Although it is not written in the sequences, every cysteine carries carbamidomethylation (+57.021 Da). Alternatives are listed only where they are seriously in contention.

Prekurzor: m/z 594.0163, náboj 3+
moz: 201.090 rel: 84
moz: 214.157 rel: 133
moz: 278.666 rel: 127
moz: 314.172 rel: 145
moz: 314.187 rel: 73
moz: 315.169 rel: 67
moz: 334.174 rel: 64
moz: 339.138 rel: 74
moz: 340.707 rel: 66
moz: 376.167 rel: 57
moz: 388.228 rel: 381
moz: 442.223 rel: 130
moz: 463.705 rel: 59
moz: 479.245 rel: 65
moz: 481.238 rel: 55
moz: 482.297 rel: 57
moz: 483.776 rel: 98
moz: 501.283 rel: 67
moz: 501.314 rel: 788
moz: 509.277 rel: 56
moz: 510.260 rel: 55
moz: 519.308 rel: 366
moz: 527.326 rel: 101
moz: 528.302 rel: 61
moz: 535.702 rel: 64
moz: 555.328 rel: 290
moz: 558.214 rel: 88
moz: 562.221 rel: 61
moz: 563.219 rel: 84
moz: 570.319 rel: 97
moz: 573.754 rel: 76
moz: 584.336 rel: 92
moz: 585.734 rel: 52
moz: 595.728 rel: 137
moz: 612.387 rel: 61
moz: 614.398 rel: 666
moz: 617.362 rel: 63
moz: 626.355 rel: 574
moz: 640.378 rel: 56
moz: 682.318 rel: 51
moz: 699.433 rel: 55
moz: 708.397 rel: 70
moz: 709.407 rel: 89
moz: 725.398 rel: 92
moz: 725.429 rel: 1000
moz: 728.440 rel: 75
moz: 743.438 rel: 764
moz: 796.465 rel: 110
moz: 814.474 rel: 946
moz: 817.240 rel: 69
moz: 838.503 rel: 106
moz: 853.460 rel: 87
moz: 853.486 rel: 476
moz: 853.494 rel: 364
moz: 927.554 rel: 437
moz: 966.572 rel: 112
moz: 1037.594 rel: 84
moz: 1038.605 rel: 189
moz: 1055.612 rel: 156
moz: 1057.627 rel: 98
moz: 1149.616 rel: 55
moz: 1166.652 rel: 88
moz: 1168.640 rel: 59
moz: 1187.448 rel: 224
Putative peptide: KGAALNAVQIAELLVNR - confident, 99%
Calculated mass: 1779.0367 Da | Bonds covered: 9 of 16 | From protein: Aspartate-semialdehyde dehydrogenase (asd, B2URK5) | Species: Akkermansia muciniphila | Stretches of unproven order: K1-N6, V15-R17
Peak annotations: y3 (388.228), y4 (501.314), y5 (614.398), y6 (743.438), y7 (814.474), y8 (927.554), y9 (1055.612), b6 (555.328), b7 (626.355), b8 (725.429), b9 (853.486), b10 (966.572), b11 (1037.594), b11++ (519.308), b12 (1166.652), b13++ (640.378), y7-H2O (796.465), y9-NH3 (1038.605), b8-NH3 (708.397), b12-NH3 (1149.616), a6 (527.326), int(IAE) (314.172)

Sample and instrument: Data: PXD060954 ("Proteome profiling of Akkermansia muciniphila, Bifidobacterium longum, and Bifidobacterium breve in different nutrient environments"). Sample: Akkermansia muciniphila ATCC BAA-835. Conditions of this sample: strain: ATCC BAA-835; treatment: monoculture; medium: BHI base medium; material: cell pellet; time: 24 h. The protease here was trypsin. Run on timsTOF Pro.